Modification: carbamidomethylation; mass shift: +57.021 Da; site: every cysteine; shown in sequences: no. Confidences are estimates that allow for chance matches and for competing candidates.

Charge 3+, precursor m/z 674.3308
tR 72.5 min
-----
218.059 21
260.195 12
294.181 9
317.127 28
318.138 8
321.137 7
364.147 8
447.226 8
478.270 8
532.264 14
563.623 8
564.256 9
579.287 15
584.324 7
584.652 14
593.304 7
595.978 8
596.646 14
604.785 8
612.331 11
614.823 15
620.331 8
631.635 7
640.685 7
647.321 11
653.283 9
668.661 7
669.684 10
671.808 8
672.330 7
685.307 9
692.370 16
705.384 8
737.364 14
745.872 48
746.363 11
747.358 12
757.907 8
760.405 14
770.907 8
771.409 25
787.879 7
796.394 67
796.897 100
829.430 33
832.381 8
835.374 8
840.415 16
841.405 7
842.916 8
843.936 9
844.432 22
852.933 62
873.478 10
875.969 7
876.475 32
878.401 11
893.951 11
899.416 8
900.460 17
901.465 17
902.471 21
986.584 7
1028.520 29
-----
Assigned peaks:
218.059 → b2
260.195 → y2
317.127 → b3
478.270 → y4
593.304 → y5
614.823 → y11^2+
668.661 → p-17^3+
672.330 → y12^2+
692.370 → y6
737.364 → y13-17^2+
745.872 → y13^2+
787.879 → y14-17^2+
796.394 → y14^2+
796.897 → y14^2+ M+1
829.430 → y7
843.936 → y15-18^2+
844.432 → y15-17^2+
852.933 → y15^2+
893.951 → y16-17^2+
900.460 → y8
901.465 → y8 M+1
902.471 → y16^2+
1028.520 → y9
Candidates:
#1 GCVLTFDTVQAHVDSMIK, 0.99
Elemental formula: C87H141N23O28S2
Theoretical neutral mass: 2019.9758 Da
Explained intensity: 58%
Protein: Uncharacterized protein (EDS130_LOCUS7993, A0A813X3W5)
Neutral mass: 2019.971 Da
Stretches of unproven order: G1-C2, T8-V9, S15-M16, I17-K18

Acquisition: Organism of origin: Adineta vaga. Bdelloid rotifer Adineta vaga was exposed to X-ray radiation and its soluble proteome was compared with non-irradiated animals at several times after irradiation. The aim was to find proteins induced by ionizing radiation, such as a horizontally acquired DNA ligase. Digestion was done with trypsin. Which instrument? timsTOF Pro.